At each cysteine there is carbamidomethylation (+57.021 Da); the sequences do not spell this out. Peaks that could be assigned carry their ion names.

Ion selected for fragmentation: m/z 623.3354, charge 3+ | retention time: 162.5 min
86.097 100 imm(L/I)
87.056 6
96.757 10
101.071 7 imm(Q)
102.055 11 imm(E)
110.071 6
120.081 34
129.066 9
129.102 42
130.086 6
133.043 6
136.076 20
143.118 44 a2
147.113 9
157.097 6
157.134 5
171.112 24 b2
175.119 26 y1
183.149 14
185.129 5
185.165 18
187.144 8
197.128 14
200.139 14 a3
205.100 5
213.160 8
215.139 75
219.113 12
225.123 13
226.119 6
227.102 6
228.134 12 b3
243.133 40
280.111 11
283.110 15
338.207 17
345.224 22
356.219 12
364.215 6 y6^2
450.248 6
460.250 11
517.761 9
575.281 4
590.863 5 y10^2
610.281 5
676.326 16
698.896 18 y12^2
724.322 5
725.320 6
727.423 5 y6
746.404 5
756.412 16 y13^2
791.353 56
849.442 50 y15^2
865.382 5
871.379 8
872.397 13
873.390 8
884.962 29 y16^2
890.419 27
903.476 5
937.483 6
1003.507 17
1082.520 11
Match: VAGEDSEQILVPEGIRR (confident, 99%)
Modified residues: none
Precursor error: +2.4 ppm
Share of listed intensity explained: 35%
Bonds covered: 8 of 16
Protein match: Dynein heavy chain, cytosolic (TRIADDRAFT_24890, B3RXD8)
Location: 4292-4308
Order taken from the database: S6-E7, Q8-V11, P12-R16

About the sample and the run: organism=Trichoplax sp. H2. Protein cleavage by trypsin. Spectra from Q Exactive, fragmentation method HCD.